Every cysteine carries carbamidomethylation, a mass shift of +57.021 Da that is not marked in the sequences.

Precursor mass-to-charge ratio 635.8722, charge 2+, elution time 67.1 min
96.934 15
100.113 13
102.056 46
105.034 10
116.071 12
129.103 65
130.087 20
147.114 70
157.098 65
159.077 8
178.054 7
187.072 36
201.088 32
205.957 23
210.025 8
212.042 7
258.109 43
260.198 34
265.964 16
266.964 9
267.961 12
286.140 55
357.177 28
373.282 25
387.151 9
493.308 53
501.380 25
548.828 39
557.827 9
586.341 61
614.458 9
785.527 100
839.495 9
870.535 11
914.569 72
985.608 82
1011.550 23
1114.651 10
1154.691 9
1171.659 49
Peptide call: VGEAEGNIKLLK - very high
Molecular formula: C56H99N15O18
Calculated mass: 1269.7293 Da
Precursor error: +0.5 ppm
Bond coverage: 10 of 11
Protein: 40S ribosomal protein S4 (Tc00.1047053509683.117, Q4D5P4)
Protein's organism: Trypanosoma cruzi
Precursor neutral mass: 1269.730 Da
Stretches of unproven order: G6-N7
Peak labels: [(785.53, "y7"), (985.61, "y9"), (914.57, "y8"), (147.11, "y1"), (129.10, "a2"), (157.10, "b2"), (586.34, "y11 2+"), (286.14, "b3"), (493.31, "y9 2+"), (102.06, "Imm-E"), (258.11, "internal GEA"), (548.83, "y10-H2O 2+"), (187.07, "internal GE"), (260.20, "y2"), (201.09, "internal EA"), (357.18, "b4"), (373.28, "y3"), (501.38, "y4"), (1011.55, "b10"), (130.09, "y1-NH3"), (1114.65, "y10"), (387.15, "internal GEAE"), (557.83, "y10 2+"), (614.46, "y5"), (159.08, "internal GE-CO")]

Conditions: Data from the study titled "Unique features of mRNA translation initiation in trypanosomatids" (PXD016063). Organisms in this study: Leishmania tarentolae and Trypanosoma cruzi strain CL Brener. The study determines the cryo-EM structure of the 43S pre-initiation complex from Trypanosoma cruzi and compares features with mammals. Mass spectrometry identified the protein composition of purified initiation complexes, including a kinetoplastid-specific DDX60-like helicase. Protein digestion was performed with trypsin. Instrument = Q Exactive.